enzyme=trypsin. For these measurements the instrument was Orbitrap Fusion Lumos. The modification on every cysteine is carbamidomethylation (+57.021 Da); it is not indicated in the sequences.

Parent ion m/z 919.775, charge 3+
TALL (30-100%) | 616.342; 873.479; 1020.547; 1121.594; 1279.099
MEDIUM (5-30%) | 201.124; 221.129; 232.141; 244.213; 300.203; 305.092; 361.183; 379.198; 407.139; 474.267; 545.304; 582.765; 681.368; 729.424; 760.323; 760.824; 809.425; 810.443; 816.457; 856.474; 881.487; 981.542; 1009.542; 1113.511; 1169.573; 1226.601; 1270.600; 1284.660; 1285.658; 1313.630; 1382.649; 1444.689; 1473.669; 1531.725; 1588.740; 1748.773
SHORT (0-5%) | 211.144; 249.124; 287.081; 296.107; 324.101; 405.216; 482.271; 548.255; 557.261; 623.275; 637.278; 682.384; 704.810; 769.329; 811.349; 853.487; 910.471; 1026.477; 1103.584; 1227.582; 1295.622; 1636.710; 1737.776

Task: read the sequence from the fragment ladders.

The precursor is at m/z 919.775, its charge is 3+, and its neutral mass is 2756.303 Da.

y series | from C-terminus | start H2O + H+ (19.018):
y2 232.141: +213.123 = a gap that could be G + R, or N + V
y3 361.183: +129.042 = E
y4 474.267: +113.084 = L/I
y5 545.304: +71.037 = A
y6 616.342: +71.038 = A
y7 729.424: +113.082 = L/I
y8 816.457: +87.033 = S
y9 873.479: +57.022 = G
y10 1020.547: +147.068 = F
y11 1121.594: +101.047 = T
y12 1284.660: +163.066 = Y
y13 1444.689: +160.029 = C(+57.02)
y14 1531.725: +87.036 = S
y15 1588.740: +57.015 = G
y16 1748.773: +160.033 = C(+57.02)
From the final y ion to the whole peptide (MH+): 1008.54 = a stretch that the mass alone does not identify

b series, reading in from the N-terminus, initial value a proton (1.007):
b2 201.124: +200.117 = a gap that could be L/I + S, or T + V
b? 682.384: +481.260 = a stretch that the mass alone does not identify
b? 810.443: +128.059 = Q
b? 881.487: +71.044 = A
b? 1009.542: +128.055 = Q
b? 1169.573: +160.031 = C(+57.02)
b? 1226.601: +57.028 = G
b? 1313.630: +87.029 = S
b? 1473.669: +160.039 = C(+57.02)
b? 1737.776: +264.107 = a gap that could be T + Y

These singly charged ions give only part of the sequence: (200.117 Da)(481.260 Da)QAQCGSCYTFGSLAALE(213.123 Da). L is written for L/I.

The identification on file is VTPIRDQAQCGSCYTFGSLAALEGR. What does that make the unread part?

VT accounts for the 200.117 gap (calc. 200.116).
PIRD accounts for the 481.260 gap (calc. 481.265).
GR accounts for the 213.123 gap (calc. 213.123).
The peptide's calculated mass is 2756.301 Da.

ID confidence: high
Ion assignments:
201.124  b2
211.144  internal PI
221.129  internal TF-28
232.141  y2
249.124  internal TF
287.081  internal CGS-18
296.107  internal CY-28
305.092  internal CGS
324.101  internal CY
361.183  y3
405.216  internal FGSL
474.267  y4
482.271  internal PIRD
545.304  y5
616.342  y6
681.368  internal PIRDQA
682.384  b6
729.424  y7
810.443  b7
816.457  y8
853.487  a8
873.479  y9
881.487  b8
981.542  a9
1009.542  b9
1020.547  y10
1103.584  y11-18
1121.594  y11
1169.573  b10
1226.601  b11
1279.099  y23(2+)
1284.660  y12
1285.658  y12 isotope
1295.622  b12-18
1313.630  b12
1444.689  y13
1473.669  b13
1531.725  y14
1588.740  y15
1636.710  b14
1737.776  b15
1748.773  y16